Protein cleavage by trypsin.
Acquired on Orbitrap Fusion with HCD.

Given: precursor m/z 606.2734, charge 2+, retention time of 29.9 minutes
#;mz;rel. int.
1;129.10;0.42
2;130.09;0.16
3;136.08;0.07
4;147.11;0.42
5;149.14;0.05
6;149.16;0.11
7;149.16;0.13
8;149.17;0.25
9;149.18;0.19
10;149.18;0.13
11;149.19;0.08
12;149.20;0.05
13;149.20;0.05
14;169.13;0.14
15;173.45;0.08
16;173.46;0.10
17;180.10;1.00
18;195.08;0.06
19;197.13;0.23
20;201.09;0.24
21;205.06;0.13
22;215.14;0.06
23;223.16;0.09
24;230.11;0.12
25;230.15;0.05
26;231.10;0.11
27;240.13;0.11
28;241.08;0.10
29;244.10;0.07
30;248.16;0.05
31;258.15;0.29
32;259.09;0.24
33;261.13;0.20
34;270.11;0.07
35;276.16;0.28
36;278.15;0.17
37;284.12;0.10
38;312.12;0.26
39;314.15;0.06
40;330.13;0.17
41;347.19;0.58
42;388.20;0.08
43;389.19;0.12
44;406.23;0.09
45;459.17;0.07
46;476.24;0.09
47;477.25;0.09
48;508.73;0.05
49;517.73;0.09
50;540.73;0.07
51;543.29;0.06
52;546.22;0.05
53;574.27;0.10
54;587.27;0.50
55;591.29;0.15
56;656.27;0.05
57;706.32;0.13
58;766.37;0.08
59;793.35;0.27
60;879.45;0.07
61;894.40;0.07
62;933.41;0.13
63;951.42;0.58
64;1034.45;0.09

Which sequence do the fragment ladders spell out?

The precursor at m/z 606.2734 with charge 2+ has a neutral mass of 1210.532 Da.

Starting from water plus a proton (19.018), the y series reads from the C-terminus:
y1 147.11: +128.09 = K
y2 278.15: +131.04 = M
y4 477.25: +199.10 = possibly A + Q (order not shown)
y5 591.29: +114.04 = N
y6 706.32: +115.03 = D
y7 793.35: +87.03 = S
y8 894.40: +101.05 = T
y9 951.42: +57.02 = G
Delta mass, final y ion to intact peptide (MH+): 260.12 = possibly L/I + M(+15.99), or P + Y (order not shown)

These steps get as far as {260.12}GTSDN{199.10}MK, leaving the gaps open.

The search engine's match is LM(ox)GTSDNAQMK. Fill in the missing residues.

LM(ox) accounts for the 260.12 gap (calc. 260.119).
AQ accounts for the 199.10 gap (calc. 199.096).
Peptide mass: 1210.532 Da (calculated).

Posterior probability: 99%
Interpreted peaks: 129.10 (y1-H2O), 130.09 (y1-NH3), 147.11 (y1), 197.13 (b2-CH4SO), 261.13 (b2), 278.15 (y2), 314.15 (internal NAQ), 388.20 (y3-H2O), 389.19 (y3-NH3), 477.25 (y4), 540.73 (y10-H2O²⁺), 574.27 (y5-NH3), 591.29 (y5), 706.32 (y6), 793.35 (y7), 894.40 (y8), 933.41 (y9-H2O), 951.42 (y9), 1034.45 (y10-CH4SO)